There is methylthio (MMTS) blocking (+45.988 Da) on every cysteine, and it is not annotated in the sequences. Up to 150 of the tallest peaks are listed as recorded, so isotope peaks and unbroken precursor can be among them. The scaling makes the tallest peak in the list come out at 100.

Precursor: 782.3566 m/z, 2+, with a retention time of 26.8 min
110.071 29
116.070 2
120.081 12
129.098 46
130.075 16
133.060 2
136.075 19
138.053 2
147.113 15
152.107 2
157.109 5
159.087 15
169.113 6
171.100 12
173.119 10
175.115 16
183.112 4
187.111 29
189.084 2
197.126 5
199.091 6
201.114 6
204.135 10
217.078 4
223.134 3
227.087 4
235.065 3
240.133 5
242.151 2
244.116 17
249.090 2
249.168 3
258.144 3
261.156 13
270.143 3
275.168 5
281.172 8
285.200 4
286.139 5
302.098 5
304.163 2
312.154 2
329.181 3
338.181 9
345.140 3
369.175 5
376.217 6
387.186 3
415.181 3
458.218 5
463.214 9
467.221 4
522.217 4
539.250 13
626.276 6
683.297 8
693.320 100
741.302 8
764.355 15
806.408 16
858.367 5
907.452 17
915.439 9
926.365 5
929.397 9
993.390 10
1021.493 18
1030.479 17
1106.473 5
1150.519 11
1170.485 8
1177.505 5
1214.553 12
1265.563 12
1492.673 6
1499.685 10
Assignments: 147.113: y1+ +K; 204.135: y2+ +G; 275.168: y3+ +A; 376.217: y4+ +T; 915.439: y9+; 1030.479: y10+ +D; 1177.505: y11+ +M[Oxidation]; 286.139: b3+ +DAV; 387.186: b4+ +T; 926.365: b9+; 187.111: y2-NH3+; 369.175: b4-H2O+; 1170.485: b11-H2O+; 258.144: a3+; 136.075: imm(Y)
Shortlist:
1) DAVTM[Oxidation]DGGYVYTAGK - 99%
PTMs: oxidation on M5
Molecular formula: C67H102N16O25S
Calculated mass: 1562.6923 Da
Intensity explained: 19%
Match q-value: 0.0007
Order not shown by the fragments: D1-V3, G7-Y9, V10-Y11

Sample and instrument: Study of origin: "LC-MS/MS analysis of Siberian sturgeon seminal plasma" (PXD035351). The analysed material came from Acipenser baerii. Sample conditions: material: seminal plasma; treatment: LH-RH injection. Proteins were digested with trypsin. The experiment used Orbitrap Exploris 480 as its mass spectrometer.